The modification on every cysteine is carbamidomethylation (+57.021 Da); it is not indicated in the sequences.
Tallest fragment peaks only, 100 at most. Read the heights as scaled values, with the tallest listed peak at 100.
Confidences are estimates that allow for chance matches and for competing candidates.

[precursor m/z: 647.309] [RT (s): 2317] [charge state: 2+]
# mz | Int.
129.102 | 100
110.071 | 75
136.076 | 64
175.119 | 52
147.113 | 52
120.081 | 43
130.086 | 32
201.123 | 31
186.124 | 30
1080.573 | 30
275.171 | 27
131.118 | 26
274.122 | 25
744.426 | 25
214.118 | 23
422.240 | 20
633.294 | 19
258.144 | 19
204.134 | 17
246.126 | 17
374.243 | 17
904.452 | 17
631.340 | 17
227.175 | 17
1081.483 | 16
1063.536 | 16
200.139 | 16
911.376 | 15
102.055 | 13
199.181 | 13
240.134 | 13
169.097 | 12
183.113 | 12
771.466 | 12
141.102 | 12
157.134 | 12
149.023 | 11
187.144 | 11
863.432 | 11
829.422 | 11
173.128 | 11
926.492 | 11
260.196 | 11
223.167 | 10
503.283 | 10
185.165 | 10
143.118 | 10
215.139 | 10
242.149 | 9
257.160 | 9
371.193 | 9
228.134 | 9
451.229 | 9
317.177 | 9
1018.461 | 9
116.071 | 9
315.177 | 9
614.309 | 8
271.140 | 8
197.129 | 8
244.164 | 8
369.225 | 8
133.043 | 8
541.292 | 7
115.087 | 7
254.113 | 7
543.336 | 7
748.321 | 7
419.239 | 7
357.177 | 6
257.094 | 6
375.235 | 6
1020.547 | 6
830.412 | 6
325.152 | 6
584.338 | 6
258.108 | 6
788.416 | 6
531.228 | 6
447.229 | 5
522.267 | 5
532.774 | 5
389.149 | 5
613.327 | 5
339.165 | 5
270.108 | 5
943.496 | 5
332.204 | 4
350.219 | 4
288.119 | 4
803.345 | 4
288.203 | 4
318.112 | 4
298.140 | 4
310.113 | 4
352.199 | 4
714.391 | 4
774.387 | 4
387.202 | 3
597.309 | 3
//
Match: FKDEFHDSLR, probability 55%
Fragment ions:
- 175.119: y1
- 288.203: y2
- 375.235: y3
- 774.387: y6
- 1018.461: y8
- 325.152: b5-H2O++
- 102.055: imm(E)
- 110.071: imm(H)
- 120.081: imm(F)

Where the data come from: The specimen is from Schistosoma mansoni. Experimental condition: material: male head; time: adult, 45 days after mouse infection; sex: male. Digestion of the proteins employed trypsin.